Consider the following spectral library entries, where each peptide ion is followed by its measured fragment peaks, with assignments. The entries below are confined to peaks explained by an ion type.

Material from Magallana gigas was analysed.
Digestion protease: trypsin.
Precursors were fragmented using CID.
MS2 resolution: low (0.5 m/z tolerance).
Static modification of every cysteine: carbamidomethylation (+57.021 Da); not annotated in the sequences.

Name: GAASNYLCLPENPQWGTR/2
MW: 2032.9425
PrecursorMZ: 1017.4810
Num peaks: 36
333.2 2 y3
519.2 4 y4
547.3 3 b6-NH3
659.4 2 b7-H2O
660.3 6 b7-NH3
677.4 2 b7
744.4 27 y6
745.4 7 y6 iso1
819.4 2 b8-H2O
820.3 5 b8-NH3
837.4 3 b8
858.4 8 y7
859.4 3 y7 iso1
917.9 4 y15++
922.5 2 a9
932.4 11 b9-H2O
933.4 20 b9-NH3
934.4 6 b9-NH3 iso1
950.4 22 b9
951.5 7 b9 iso1
1066.6 2 y9-H2O
1067.5 2 y9-NH3
1084.5 100 y9
1085.5 37 y9 iso1
1176.5 2 b11
1197.6 20 y10
1198.6 7 y10 iso1
1290.6 12 b12
1291.6 4 b12 iso1
1357.6 22 y11
1358.6 9 y11 iso1
1470.7 9 y12
1471.8 7 y12 iso1
1515.7 2 b14
1701.8 3 b15
1702.8 2 b15 iso1
Probability correct: 99%